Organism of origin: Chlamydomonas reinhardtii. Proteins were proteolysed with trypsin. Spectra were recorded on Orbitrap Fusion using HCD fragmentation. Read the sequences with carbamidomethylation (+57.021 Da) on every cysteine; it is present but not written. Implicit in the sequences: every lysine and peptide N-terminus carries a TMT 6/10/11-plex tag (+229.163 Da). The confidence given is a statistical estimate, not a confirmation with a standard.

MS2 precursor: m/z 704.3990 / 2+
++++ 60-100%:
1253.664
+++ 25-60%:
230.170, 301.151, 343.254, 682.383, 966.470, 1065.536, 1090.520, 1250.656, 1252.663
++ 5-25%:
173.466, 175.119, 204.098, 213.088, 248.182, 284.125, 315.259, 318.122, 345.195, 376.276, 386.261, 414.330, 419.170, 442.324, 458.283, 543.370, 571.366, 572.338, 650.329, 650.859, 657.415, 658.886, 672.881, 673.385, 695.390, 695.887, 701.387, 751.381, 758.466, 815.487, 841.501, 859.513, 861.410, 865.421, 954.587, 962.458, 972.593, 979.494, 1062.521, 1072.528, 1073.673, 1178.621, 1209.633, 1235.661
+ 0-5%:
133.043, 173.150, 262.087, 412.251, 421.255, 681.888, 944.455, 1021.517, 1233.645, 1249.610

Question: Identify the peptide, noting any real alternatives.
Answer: LVTNTTLTCR, probability 99%

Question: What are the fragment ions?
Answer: y9 = 1065.536 | intact tag = 230.170 | y8 = 966.470 | b1 = 343.254 | b6 = 859.513 | b2 = 442.324 | y1 = 175.119 | parent-NH3++ = 695.887 | parent-H2O++ = 695.390 | a1 = 315.259 | b7 = 972.593 | y7 = 865.421 | y3-NH3 = 419.170 | b5 = 758.466 | y2-NH3 = 318.122 | b4 = 657.415 | b3 = 543.370 | b6-H2O = 841.501 | y5 = 650.329 | y6 = 751.381 | b7-H2O = 954.587 | a2 = 414.330 | immonium C(cam) = 133.043

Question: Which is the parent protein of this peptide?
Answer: Fungal lipase-type domain-containing protein (CHLRE_17g735600v5, A0A2K3CRD1), residues 122 to 131.

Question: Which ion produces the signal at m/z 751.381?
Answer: Peak m/z 751.381 -> y6: the last 6 residues (TTLTCR), charge 1+.

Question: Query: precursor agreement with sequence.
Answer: The m/z should be 704.3950 in theory, so the error is +5.7 ppm.